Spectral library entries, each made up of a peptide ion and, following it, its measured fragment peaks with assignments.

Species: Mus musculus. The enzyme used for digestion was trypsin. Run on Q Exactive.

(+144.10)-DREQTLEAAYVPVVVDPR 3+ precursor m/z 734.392
> (110.071, 7)
> (120.081, 3)
> (136.076, 23) "immonium Y"
> (145.108, 9) "whole tag"
> (145.114, 2)
> (158.092, 2) "y1-NH3"
> (159.092, 2)
> (163.118, 3)
> (169.134, 10) "int VP-CO"
> (175.119, 16) "y1"
> (197.128, 10) "int VP"
> (228.182, 2)
> (230.198, 2)
> (235.119, 4)
> (240.098, 2)
> (254.161, 2) "y2-H2O"
> (255.145, 6) "y2-NH3"
> (258.193, 3)
> (272.172, 100) "y2"
> (282.169, 2)
> (291.215, 13)
> (296.197, 5) "int VPV"
> (373.699, 2)
> (384.273, 2)
> (387.697, 5) "b5++"
> (388.267, 3)
> (405.258, 2)
> (412.267, 2)
> (430.241, 5)
> (444.238, 7) "b6++"
> (445.289, 3)
> (494.763, 3)
> (508.259, 2)
> (508.760, 28) "b7++"
> (510.291, 4) "int PVVVD"
> (543.274, 2)
> (544.279, 39) "b8++"
> (579.798, 14) "b9++"
> (585.336, 3) "y5"
> (612.392, 2)
> (621.357, 2)
> (625.293, 3)
> (701.894, 3)
> (756.377, 2) "b5-H2O"
> (757.366, 2) "b5-NH3"
> (774.389, 2) "b5"
> (781.457, 18) "y7"
> (859.475, 2) "a6"
> (880.526, 2) "y8"
> (887.472, 2) "b6"
> (892.455, 3)
> (988.522, 2) "a7"
> (991.524, 2)
> (1016.512, 7) "b7"
> (1059.556, 2) "a8"
> (1087.550, 5) "b8"
> (1130.593, 7) "a9"
> (1158.587, 13) "b9"
> (1201.658, 2)
> (1210.541, 5)
> (1258.679, 5)
> (1293.656, 9) "a10"
> (1321.650, 5) "b10"
> (1392.727, 4)
Certainty: 99%

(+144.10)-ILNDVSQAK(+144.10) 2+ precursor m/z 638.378
> (110.071, 12)
> (136.076, 4)
> (145.108, 64) "whole tag"
> (145.113, 16)
> (175.119, 14)
> (216.146, 5)
> (228.181, 5)
> (230.077, 3) "int ND"
> (230.198, 21) "a1"
> (245.077, 4)
> (246.193, 3)
> (258.193, 35) "b1"
> (276.101, 3)
> (291.215, 100) "y1"
> (292.179, 4)
> (316.113, 7)
> (321.651, 4)
> (329.146, 4) "int NDV"
> (335.650, 4)
> (343.161, 8) "int LND"
> (362.252, 40) "y2"
> (371.278, 6) "b2"
> (387.236, 13)
> (388.268, 9)
> (390.284, 28)
> (458.274, 14)
> (472.302, 4) "y3-H2O"
> (473.285, 13) "y3-NH3"
> (485.321, 10) "b3"
> (490.312, 11) "y3"
> (503.368, 12)
> (559.335, 4) "y4-H2O"
> (573.300, 19)
> (574.405, 18)
> (577.343, 45) "y4"
> (600.348, 45) "b4"
> (629.374, 4) "prec-H2O++"
> (629.868, 6) "prec-NH3++"
> (670.295, 3)
> (676.412, 28) "y5"
> (685.438, 5)
> (699.418, 10) "b5"
> (702.344, 10)
> (703.448, 24)
> (768.440, 3) "b6-H2O"
> (773.378, 12)
> (791.439, 15) "y6"
> (818.475, 19)
> (846.412, 3)
> (886.463, 6)
> (888.453, 5) "y7-NH3"
> (889.516, 9)
> (905.481, 23) "y7"
> (946.503, 8)
> (985.550, 3) "b8"
> (1000.550, 6) "y8-H2O"
> (1001.544, 7) "y8-NH3"
> (1018.565, 42) "y8"
> (1029.533, 5)
> (1113.645, 3)
> (1114.628, 6)
> (1130.634, 4)
> (1131.648, 38)
> (1133.520, 4)
Certainty: 99%

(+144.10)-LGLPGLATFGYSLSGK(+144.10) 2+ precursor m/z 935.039
> (110.071, 8)
> (120.081, 22) "immonium F"
> (132.069, 9)
> (136.076, 19) "immonium Y"
> (141.065, 4)
> (142.719, 4)
> (143.118, 4)
> (145.108, 25) "whole tag"
> (145.179, 4)
> (146.634, 4)
> (155.081, 20) "int PG"
> (157.476, 4)
> (159.091, 5)
> (172.107, 6)
> (173.128, 6)
> (174.867, 4)
> (175.119, 22)
> (184.811, 4)
> (197.129, 6)
> (201.090, 7)
> (212.103, 6)
> (219.102, 12)
> (221.128, 5)
> (226.119, 5)
> (227.928, 5)
> (228.184, 5)
> (230.198, 6) "a1"
> (258.192, 21) "b1"
> (262.151, 6)
> (268.165, 18) "int GLP"
> (274.155, 5)
> (291.213, 38) "y1"
> (300.119, 8)
> (302.149, 7)
> (304.191, 5)
> (311.207, 5)
> (315.215, 35) "b2"
> (316.699, 4)
> (339.203, 16) "int PGLA"
> (348.236, 37) "y2"
> (400.304, 100) "a3"
> (422.240, 8)
> (428.300, 56) "b3"
> (435.268, 54) "y3"
> (460.233, 5)
> (548.352, 22) "y4"
> (568.322, 6)
> (582.371, 13) "b5"
> (617.372, 6) "y5-H2O"
> (622.348, 5)
> (635.386, 32) "y5"
> (667.461, 7) "a6"
> (695.456, 9) "b6"
> (721.189, 5)
> (766.495, 5) "b7"
> (798.447, 11) "y6"
> (818.462, 8)
> (855.471, 26) "y7"
> (922.496, 19)
> (969.359, 5)
> (1002.540, 8) "y8"
> (1103.590, 13) "y9"
> (1174.618, 11) "y10"
> (1441.775, 13) "y13"
Certainty: 99%

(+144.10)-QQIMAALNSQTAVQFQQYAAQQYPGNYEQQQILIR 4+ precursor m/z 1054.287
> (101.071, 15) "immonium Q"
> (120.081, 10) "immonium F"
> (136.076, 30) "immonium Y"
> (145.109, 17) "whole tag"
> (157.097, 10)
> (169.097, 13)
> (175.119, 33) "y1"
> (185.092, 20)
> (212.103, 11)
> (228.134, 13) "int LN"
> (239.114, 10)
> (240.098, 23)
> (257.124, 32) "int QQ"
> (264.135, 10)
> (268.129, 12)
> (269.124, 15) "int PGN"
> (273.167, 22) "b1"
> (276.134, 16) "int QF"
> (283.140, 14)
> (288.203, 10) "y2"
> (299.136, 13)
> (304.150, 44)
> (354.177, 16)
> (358.698, 10)
> (368.192, 12)
> (387.166, 10)
> (397.220, 15)
> (400.266, 12)
> (401.226, 28) "b2"
> (401.288, 27) "y3"
> (403.162, 13)
> (404.191, 24) "int QFQ"
> (425.215, 24)
> (439.231, 11)
> (514.310, 96) "b3"
> (514.373, 10) "y4"
> (551.296, 10)
> (613.381, 25)
> (642.428, 12) "y5"
> (645.351, 58) "b4"
> (648.332, 10)
> (648.834, 15)
> (656.841, 12)
> (657.342, 13)
> (659.365, 10)
> (666.350, 10)
> (678.291, 10)
> (716.388, 81) "b5"
> (718.386, 10)
> (727.423, 35)
> (787.425, 100) "b6"
> (840.507, 29)
> (897.523, 10)
> (898.547, 25) "y7"
> (900.507, 34) "b7"
> (1014.555, 22) "b8"
> (1027.589, 16) "y8"
> (1079.632, 13)
> (1101.587, 10) "b9"
> (1190.653, 16) "y9"
> (1210.725, 12)
> (1361.718, 10) "y11"
> (1458.769, 85) "y12"
> (1621.825, 13) "y13"
Certainty: 99%